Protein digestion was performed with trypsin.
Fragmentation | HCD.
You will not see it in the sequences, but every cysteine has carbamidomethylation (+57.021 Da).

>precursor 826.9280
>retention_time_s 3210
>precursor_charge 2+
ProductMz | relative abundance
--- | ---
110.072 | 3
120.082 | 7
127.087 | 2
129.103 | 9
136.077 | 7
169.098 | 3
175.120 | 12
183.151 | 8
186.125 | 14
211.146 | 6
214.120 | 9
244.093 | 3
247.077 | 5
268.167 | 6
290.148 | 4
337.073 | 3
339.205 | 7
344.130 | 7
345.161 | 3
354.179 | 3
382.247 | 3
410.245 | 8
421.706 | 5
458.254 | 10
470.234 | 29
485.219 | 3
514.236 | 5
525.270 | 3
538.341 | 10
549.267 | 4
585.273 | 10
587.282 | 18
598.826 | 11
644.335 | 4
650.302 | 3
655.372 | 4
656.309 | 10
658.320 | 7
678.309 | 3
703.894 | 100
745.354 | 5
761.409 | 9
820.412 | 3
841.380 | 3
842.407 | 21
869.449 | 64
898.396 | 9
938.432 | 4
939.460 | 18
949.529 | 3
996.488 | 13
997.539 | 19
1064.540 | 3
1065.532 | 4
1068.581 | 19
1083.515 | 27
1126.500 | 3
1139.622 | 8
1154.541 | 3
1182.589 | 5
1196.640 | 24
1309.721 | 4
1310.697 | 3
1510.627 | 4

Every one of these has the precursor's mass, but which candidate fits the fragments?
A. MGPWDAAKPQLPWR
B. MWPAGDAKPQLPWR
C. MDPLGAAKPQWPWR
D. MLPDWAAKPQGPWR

C - MDPLGAAKPQWPWR.

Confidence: 99%
Fragment ions: 703.894 y12^2+, 869.449 y6, 1196.640 y10, 1068.581 y8, 997.539 y7, 175.120 y1, 598.826 y10^2+, 656.309 b7, 538.341 PLGAAK internal, 458.254 y3, 585.273 b6, 761.409 y13^2+, 410.245 PLGAA internal, 1139.622 y9, 183.151 PL-28 internal, 339.205 PLGA internal, 344.130 b3, 211.146 PL internal, 268.167 PLG internal, 247.077 b2, 514.236 b5, 655.372 y11^2+, 644.335 y4, 1309.721 y11